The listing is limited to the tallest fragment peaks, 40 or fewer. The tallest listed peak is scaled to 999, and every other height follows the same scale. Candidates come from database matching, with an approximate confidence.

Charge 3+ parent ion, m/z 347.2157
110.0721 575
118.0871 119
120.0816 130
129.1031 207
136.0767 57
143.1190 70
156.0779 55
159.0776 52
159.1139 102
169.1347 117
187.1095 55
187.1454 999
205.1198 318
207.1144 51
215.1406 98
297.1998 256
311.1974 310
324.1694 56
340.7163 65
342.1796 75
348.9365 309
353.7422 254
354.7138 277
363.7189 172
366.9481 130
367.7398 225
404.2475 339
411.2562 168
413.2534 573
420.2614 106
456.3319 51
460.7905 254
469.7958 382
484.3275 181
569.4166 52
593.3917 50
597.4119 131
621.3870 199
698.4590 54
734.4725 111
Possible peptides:
- TLLRTIHSV, 0.99
Modifications: none
Formula: C46H82N14O13
Precursor error: +6.4 ppm
Explained intensity: 53%
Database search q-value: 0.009
Source protein: Polypeptide N-acetylgalactosaminyltransferase 4 (GALNT4, Q8N4A0)
Organism: Homo sapiens
Observed mass: 1038.625 Da
Annotated peaks:
110.0721 575 imm(H)
118.0871 119 y1
120.0816 130 ?
129.1031 207 ?
136.0767 57 ?
143.1190 70 ?
156.0779 55 ?
159.0776 52 ?
159.1139 102 ?
169.1347 117 ?
187.1095 55 y2-H2O
187.1454 999 a2
205.1198 318 y2
207.1144 51 ?
215.1406 98 b2
297.1998 256 ?
311.1974 310 ?
324.1694 56 y3-H2O
340.7163 65 ?
342.1796 75 y3
348.9365 309 ?
353.7422 254 ?
354.7138 277 ?
363.7189 172 ?
366.9481 130 ?
367.7398 225 ?
404.2475 339 y7-H2O²⁺
411.2562 168 ?
413.2534 573 y7²⁺
420.2614 106 ?
456.3319 51 a4
460.7905 254 y8-H2O²⁺
469.7958 382 y8²⁺
484.3275 181 b4
569.4166 52 ?
593.3917 50 ?
597.4119 131 ?
621.3870 199 ?
698.4590 54 b6
734.4725 111 ?

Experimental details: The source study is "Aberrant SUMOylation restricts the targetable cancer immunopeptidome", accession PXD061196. The material is from Homo sapiens. Sample conditions: strain: Karpas-1106P; material: cells (cell line); health: primary mediastinal large B-cell lymphoma; extract: HLA class-I bound peptides (W6/32 immunopurification). Measurement was carried out with no protease digestion. The peptide ions were fragmented by HCD; the mass spectrometer was Q Exactive.